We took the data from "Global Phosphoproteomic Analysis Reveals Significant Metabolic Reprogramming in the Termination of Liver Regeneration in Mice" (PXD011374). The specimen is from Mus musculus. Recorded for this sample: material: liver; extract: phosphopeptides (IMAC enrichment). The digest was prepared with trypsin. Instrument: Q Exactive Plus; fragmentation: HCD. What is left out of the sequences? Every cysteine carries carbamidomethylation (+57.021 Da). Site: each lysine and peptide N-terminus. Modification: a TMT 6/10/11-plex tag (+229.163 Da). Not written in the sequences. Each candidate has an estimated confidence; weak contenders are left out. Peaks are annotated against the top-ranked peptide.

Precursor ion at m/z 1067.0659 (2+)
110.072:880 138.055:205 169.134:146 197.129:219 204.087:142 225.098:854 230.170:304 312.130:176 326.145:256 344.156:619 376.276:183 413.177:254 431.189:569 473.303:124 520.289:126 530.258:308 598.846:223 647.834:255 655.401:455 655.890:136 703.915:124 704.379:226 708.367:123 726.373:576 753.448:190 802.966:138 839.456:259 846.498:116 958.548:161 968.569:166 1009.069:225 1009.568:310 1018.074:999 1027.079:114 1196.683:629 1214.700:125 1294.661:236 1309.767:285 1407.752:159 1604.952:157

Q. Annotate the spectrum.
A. 344.156 is y3 +HST | 431.189 is y4 +S | 530.258 is y5 +V | 726.373 is y7 +PV | 839.456 is y8 +I | 473.303 is b2 +SR | 1294.661 is b9 | 647.834 is b9(2+) | 1407.752 is b10 +I | 704.379 is b10(2+) | 326.145 is y3-H2O | 413.177 is y4-H2O | 708.367 is y7-H2O | 968.569 is b7-H3PO4 | 1196.683 is b9-H3PO4 | 598.846 is b9-H3PO4(2+) | 1309.767 is b10-H3PO4 | 703.915 is b11-H3PO4(2+) | 753.448 is b12-H3PO4(2+) | 1604.952 is b13-H3PO4 | 846.498 is b14-H3PO4(2+) | 958.548 is b16-H3PO4(2+) | 1018.074 is p-H3PO4(2+) | 169.134 is PV-CO internal | 197.129 is PV internal | 225.098 is SH internal | 312.130 is SHS internal | 520.289 is PVVSH internal | 110.072 is imm H | 230.170 is tag ion

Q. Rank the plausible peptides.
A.
- SRLS[Phospho]AIEIDIPVVSHST (95%)

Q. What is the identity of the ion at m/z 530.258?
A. The peak at m/z 530.258 is the ion y5, which here means the last 5 residues (VSHST), charge 1+.

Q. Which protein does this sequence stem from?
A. Claudin-12 (Cldn12, Q9ET43), residues 228 to 244.